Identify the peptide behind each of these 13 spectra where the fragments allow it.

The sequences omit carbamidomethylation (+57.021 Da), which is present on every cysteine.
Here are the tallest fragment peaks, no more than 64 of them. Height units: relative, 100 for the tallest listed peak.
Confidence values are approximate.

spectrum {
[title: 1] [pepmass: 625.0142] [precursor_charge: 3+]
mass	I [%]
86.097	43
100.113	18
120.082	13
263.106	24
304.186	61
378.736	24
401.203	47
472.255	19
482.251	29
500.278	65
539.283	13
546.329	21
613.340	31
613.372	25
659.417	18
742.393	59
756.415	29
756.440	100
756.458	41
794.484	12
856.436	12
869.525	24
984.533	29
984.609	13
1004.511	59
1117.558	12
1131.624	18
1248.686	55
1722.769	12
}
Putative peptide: [+28.0313]-VGDTVIEFDLPLLEEK[+28.0313] 0.40; or something unlisted 0.60
Marked peaks:
mz,ion
86.097,immonium L/I
100.113,a1
120.082,immonium F
304.186,y2
378.736,y6++
401.203,b4
500.278,b5
742.393,b7
756.458,y6
869.525,y7
1004.511,b9
1117.558,b10
1131.624,y9

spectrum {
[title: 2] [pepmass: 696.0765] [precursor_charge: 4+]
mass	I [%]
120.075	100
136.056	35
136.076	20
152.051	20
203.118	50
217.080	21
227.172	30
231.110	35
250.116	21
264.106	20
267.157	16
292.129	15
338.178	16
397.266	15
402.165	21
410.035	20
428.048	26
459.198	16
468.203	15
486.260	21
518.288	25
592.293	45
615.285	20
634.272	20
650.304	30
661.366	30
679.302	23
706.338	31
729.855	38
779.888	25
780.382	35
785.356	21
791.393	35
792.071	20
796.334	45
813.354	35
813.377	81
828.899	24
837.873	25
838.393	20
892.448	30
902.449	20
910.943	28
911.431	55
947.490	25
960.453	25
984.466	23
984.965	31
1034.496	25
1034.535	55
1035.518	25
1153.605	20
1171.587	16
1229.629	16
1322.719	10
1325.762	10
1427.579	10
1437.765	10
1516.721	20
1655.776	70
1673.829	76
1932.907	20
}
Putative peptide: MVAFSNYFFDTTQGHSQINGCTVR as its M+1 isotope 0.40; or MVAFSNYFFDTTQ[+0.9840]GHSQINGCTVR 0.35; or MVAFSNYFFDTTQGHSQ[+0.9840]INGCTVR 0.05; or something unlisted 0.20
Marked peaks (best match):
mz,ion
136.076,immonium Y
203.118,a2
592.293,y5
650.304,b6
706.338,y6
779.888,y14++
796.334,b7-NH3
813.354,b7
828.899,y15-NH3++
910.943,y16++
947.490,y8
960.453,b8
984.466,y17++
984.965,y17++ isotope
1034.496,y9
1171.587,y10
1655.776,y15-H2O

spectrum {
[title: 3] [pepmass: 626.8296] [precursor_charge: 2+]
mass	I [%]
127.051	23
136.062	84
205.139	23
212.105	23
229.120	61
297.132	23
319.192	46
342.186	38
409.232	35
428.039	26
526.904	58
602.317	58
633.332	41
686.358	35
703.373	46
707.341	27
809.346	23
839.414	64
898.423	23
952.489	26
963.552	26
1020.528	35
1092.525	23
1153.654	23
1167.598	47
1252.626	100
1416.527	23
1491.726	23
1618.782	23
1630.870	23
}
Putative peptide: [+28.0313]-GFGFITPADGSK[+28.0313] 0.35; or something unlisted 0.65
Marked peaks:
mz,ion
319.192,y3
602.317,y6
633.332,b6-H2O
703.373,y7
1020.528,y10
1167.598,y11

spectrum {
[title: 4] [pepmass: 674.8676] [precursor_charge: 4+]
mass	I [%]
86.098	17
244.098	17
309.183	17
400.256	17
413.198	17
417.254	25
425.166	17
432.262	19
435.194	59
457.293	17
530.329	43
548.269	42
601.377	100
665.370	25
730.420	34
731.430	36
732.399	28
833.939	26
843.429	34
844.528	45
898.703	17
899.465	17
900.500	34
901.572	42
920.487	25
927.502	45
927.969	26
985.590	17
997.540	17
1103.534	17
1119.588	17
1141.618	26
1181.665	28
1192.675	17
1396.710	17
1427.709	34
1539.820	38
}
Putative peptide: [+28.0313]-SFGDIPLVHGMPFISGIGIEALQNK[+28.0313] 0.40; or something unlisted 0.60
Marked peaks:
mz,ion
86.098,immonium L/I
417.254,y3
435.194,b4
530.329,y4
548.269,b5
601.377,y5
730.420,y6
900.500,y8
920.487,y17++
927.502,b18++
1539.820,b14

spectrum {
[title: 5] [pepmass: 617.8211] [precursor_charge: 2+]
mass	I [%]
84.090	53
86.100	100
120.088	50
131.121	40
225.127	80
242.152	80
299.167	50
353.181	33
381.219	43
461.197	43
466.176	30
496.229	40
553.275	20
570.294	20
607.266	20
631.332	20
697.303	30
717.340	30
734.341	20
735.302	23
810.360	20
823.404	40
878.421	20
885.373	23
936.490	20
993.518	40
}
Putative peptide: LQGIAQQN[+0.9840]SFK 0.60; or LQGIAQ[+0.9840]QNSFK 0.10; or LQGIAQQ[+0.9840]NSFK 0.10; or something unlisted 0.20
The fragments leave the site open.
Marked peaks (best match):
mz,ion
86.100,immonium L/I
225.127,b2-NH3
242.152,b2
381.219,y3
607.266,y5-NH3
734.341,y6-H2O
823.404,y7
936.490,y8
993.518,y9

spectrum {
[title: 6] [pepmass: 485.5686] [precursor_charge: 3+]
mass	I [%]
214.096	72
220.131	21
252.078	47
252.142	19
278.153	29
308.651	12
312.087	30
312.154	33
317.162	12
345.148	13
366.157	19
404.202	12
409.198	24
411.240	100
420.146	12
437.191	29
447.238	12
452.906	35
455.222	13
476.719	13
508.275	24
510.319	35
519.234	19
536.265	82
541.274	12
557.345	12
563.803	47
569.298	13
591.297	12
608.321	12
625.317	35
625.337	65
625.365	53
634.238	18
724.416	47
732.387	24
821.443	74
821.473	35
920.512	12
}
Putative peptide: none found

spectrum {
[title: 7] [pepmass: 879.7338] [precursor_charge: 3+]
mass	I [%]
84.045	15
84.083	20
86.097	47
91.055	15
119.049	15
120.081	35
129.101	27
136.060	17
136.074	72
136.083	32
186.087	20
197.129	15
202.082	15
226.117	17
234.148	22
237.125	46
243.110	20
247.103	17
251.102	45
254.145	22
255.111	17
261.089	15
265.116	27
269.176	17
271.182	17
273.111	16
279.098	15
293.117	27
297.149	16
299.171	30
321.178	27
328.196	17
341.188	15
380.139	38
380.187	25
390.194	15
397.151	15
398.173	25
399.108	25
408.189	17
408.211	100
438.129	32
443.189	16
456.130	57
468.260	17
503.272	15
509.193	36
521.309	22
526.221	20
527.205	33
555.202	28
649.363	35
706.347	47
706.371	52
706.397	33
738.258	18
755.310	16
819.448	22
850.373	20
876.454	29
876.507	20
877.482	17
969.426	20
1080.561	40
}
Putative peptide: QN[+0.9840]GDGVGGSITYDYEGFGIGAAVSSSK 0.85; or something unlisted 0.15
Marked peaks:
mz,ion
84.045,immonium E-H2O
86.097,immonium L/I
120.081,immonium F
129.101,y1-H2O
136.074,immonium Y
202.082,int. GGS
234.148,y2
254.145,y5++
299.171,int. GIGA
321.178,y3
390.194,y4-H2O
399.108,b4-NH3
408.211,y4
456.130,b5-NH3
503.272,y11-H2O++
555.202,b6-NH3
649.363,y7
706.371,y8
755.310,b9-H2O
819.448,y9
969.426,b11-H2O
1080.561,y12

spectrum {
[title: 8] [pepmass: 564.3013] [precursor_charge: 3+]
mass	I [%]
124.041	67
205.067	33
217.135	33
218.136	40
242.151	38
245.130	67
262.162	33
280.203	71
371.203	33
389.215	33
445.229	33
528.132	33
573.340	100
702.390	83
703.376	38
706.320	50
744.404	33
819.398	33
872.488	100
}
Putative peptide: GM[+15.9949]PFISGIGIEALQNK 0.90
Marked peaks:
mz,ion
205.067,b2
217.135,int. PF-CO
242.151,int. LQ
245.130,int. PF
371.203,y3-H2O
389.215,y3
573.340,y5
702.390,y6
706.320,b7
819.398,b8
872.488,y8

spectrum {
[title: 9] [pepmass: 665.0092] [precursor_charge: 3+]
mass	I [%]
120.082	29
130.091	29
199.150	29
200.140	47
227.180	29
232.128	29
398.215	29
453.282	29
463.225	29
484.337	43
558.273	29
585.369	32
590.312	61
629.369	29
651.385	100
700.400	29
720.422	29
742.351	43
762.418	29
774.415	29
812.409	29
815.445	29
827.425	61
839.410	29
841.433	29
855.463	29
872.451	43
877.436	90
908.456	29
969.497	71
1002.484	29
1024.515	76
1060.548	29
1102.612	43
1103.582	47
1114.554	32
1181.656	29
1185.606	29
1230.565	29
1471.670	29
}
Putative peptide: [+28.0313]-ELLSQYDFPGDDTPIVR 0.40; or something unlisted 0.60
Marked peaks:
mz,ion
120.082,immonium F
585.369,y5
700.400,y6
762.418,b6
872.451,y8
877.436,b7
969.497,y9
1024.515,b8

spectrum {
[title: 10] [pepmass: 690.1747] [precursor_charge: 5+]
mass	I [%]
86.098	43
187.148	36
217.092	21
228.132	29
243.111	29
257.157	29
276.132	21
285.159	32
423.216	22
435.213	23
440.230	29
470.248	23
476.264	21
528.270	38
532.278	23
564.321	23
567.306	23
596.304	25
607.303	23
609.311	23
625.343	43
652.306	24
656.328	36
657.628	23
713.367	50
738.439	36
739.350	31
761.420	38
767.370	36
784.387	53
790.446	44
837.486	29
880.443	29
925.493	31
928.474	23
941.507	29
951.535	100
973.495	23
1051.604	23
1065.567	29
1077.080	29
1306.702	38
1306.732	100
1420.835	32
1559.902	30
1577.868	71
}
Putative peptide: NTAIGAGAGALGGAVLTDGSTLGTLGGAAVGGVIGHQVGK as its M+1 isotope 0.90
Marked peaks:
mz,ion
86.098,immonium L/I
228.132,int. QV
476.264,y10++
528.270,b6
564.321,y19+++
625.343,y6
656.328,b8
713.367,b9
738.439,y7
767.370,b10-NH3
784.387,b10
837.486,y8
880.443,b11-NH3
951.535,y10
1306.732,y15
1577.868,y18

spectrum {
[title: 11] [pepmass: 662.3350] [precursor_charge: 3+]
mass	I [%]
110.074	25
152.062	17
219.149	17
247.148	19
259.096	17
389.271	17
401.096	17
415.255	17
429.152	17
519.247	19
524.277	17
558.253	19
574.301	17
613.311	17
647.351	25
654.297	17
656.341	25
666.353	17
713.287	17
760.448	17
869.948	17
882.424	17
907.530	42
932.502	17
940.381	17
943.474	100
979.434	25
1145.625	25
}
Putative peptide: [+28.0313]-AFTSEEFTHFLEELTK[+28.0313] 0.40; or something unlisted 0.60
Marked peaks:
mz,ion
110.074,immonium H
219.149,a2
247.148,b2
259.096,int. EE
389.271,y3
519.247,int. FLEE
647.351,y5
656.341,p-H2O+++
760.448,y6
907.530,y7
943.474,y15++
1145.625,y9

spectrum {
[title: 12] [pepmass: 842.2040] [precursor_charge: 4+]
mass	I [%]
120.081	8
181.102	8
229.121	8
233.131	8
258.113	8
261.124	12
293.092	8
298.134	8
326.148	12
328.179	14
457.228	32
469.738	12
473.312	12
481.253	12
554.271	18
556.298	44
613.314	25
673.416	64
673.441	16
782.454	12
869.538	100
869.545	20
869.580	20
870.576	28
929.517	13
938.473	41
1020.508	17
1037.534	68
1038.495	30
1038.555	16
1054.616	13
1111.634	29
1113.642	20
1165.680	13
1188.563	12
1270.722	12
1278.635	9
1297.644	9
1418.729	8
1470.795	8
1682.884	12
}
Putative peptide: [+28.0313]-GIEEVGPNNVPYIVATITSNSAGGQPVSLANLK[+28.0313] 0.40; or something unlisted 0.60
Marked peaks:
mz,ion
229.121,int. EV
261.124,int. PY
326.148,int. PNN
457.228,b4
473.312,y4
556.298,b5
613.314,b6
673.416,y6
869.545,y8
938.473,b9
1020.508,b10-NH3
1037.534,b10
1054.616,y10
1111.634,y11
1165.680,y12-NH3
1297.644,b12
1470.795,y15

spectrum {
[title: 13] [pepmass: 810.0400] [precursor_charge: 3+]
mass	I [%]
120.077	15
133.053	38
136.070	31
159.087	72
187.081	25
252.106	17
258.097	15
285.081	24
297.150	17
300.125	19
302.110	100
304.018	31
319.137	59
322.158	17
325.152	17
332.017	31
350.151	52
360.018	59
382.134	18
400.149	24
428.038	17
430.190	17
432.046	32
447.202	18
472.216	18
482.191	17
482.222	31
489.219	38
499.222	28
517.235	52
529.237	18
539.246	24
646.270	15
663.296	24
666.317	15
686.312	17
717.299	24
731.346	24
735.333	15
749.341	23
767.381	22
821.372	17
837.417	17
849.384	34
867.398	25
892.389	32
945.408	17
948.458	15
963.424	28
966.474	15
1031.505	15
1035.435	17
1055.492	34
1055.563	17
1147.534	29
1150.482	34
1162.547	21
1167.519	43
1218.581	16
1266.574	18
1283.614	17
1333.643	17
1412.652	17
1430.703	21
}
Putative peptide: SSEGGVFNNAAQVWNHTFYWN 0.90
Marked peaks:
mz,ion
302.110,y2-NH3
319.137,y2
400.149,b5-H2O
447.202,int. FNNA
482.222,y7-H2O++
499.222,b6-H2O
517.235,b6
539.246,int. WNHT
849.384,y6-H2O
867.398,y6
892.389,b9
945.408,b10-H2O
963.424,b10
1055.492,b19++
1150.482,y8-NH3
1162.547,b12
1167.519,y8
1266.574,y9

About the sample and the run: The biological material was derived from Escherichia coli. The protease here was trypsin. The instrument used was TripleTOF 5600.